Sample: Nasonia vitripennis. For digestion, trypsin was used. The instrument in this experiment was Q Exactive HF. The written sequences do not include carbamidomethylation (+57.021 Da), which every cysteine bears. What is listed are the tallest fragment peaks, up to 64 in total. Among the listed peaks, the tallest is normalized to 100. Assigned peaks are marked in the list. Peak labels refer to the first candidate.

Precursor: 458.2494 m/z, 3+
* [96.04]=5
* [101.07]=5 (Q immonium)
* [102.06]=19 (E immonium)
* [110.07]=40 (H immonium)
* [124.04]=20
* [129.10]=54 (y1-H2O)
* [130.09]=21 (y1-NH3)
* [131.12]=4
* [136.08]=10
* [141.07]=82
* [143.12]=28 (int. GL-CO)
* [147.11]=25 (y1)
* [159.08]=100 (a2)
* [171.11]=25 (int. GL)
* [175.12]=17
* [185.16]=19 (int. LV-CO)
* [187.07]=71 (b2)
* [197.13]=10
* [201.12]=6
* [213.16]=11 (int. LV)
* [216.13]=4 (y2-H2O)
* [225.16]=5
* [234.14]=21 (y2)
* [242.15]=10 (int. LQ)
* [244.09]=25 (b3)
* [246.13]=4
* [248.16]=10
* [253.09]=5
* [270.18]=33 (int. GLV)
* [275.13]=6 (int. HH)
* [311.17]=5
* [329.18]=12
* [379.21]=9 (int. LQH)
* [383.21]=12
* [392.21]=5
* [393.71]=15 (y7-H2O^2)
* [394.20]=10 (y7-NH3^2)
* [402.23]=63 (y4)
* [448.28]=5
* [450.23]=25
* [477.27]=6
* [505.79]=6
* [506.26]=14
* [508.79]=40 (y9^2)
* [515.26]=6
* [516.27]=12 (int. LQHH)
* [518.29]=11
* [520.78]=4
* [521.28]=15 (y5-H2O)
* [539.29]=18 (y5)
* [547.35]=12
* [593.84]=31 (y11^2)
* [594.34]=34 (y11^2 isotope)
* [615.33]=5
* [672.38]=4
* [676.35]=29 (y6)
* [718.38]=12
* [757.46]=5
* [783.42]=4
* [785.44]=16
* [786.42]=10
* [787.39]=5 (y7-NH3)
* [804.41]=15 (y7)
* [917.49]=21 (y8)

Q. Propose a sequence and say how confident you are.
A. GEGLVLQHHPASK
Assignment confidence: secure

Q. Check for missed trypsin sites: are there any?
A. Missed sites: 0.

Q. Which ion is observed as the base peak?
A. That peak, m/z 159.08, is a2: the first 2 residues (GE), charge 1+, minus CO.

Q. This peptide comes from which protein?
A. Microtubule-actin cross-linking factor 1 (A0A7M7Q4I4), residues 684 to 696.

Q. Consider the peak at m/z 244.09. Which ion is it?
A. You are looking at b3 at m/z 244.09, which corresponds to the first 3 residues (GEG), charge 1+.